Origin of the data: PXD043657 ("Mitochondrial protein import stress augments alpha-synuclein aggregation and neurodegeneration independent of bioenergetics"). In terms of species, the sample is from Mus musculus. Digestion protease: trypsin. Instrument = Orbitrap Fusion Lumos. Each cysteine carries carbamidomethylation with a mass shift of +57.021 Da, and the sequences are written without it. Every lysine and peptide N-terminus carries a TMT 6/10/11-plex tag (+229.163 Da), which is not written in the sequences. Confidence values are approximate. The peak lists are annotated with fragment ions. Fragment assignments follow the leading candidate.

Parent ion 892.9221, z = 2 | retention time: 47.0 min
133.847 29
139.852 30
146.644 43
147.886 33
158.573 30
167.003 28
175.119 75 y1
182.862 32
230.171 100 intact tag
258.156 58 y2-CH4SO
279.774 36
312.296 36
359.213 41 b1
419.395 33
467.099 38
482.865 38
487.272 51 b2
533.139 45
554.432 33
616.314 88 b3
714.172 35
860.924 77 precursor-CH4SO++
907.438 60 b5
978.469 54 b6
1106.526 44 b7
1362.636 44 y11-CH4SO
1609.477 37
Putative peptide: EQEYQAQVEEM(ox)R (high, 99%)
Modified residues: oxidation on M11; Monoisotopic mass: 1783.8250 Da; Matched intensity: 56%; Cleavages seen: 7 of 11; Protein match: Citron Rho-interacting kinase (Cit, P49025); Protein positions: 553-564; Species: Mus musculus; Precursor neutral mass: 1783.830 Da